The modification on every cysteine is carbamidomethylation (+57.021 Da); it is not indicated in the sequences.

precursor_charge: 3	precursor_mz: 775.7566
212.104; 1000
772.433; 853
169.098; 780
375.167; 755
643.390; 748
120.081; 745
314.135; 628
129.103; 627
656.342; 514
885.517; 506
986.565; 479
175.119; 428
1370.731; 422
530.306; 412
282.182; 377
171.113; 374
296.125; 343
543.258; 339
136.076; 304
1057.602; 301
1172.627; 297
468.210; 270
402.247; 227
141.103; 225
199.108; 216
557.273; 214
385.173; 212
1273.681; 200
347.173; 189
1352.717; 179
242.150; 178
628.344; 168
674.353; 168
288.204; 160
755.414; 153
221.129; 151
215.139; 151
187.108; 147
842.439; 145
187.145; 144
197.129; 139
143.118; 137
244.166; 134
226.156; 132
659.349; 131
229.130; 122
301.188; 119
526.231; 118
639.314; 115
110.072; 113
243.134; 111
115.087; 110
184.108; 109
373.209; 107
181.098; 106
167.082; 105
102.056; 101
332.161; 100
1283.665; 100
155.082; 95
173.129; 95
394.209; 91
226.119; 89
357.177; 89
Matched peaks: 102.06 (immonium E); 136.08 (immonium Y); 169.10 (b(2)-H2O); 171.11 (int. PT-CO); 175.12 (y(1)); 181.10 (int. PT-H2O); 184.11 (int. PN-CO); 187.11 (b(2)); 187.15 (int. TL-CO); 197.13 (int. TL-H2O); 199.11 (int. PT); 212.10 (int. PN); 215.14 (int. TL); 242.15 (int. LQ); 243.13 (int. LE); 282.18 (b(3)-H2O); 288.20 (y(2)); 296.13 (int. PTD-H2O); 314.14 (int. PTD); 332.16 (int. YPA); 375.17 (int. PNY); 385.17 (int. PTDA); 402.25 (y(3)); 530.31 (y(4)); 543.26 (int. PNYPA); 643.39 (y(5)); 656.34 (b(6)-H2O); 674.35 (b(6)); 755.41 (y(6)-NH3); 772.43 (y(6)); 842.44 (b(8)); 885.52 (y(7)); 986.57 (y(8)); 1057.60 (y(9)); 1172.63 (y(10)); 1273.68 (y(11)); 1352.72 (y(12)-H2O); 1370.73 (y(12))
Possible identities:
- VSLPNYPAIPTDATLELQNLR (confidence 0.99)
Modified residues: none | Chemical formula: C104H169N27O33 | Explained intensity: 74% | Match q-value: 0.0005 | Taxon: Equus caballus

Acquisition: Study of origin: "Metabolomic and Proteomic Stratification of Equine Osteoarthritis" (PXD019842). Taxonomy: Equus caballus. Sample conditions: material: synovial fluid; extract: native (no depletion). The sample was digested using trypsin. The data come from Q Exactive.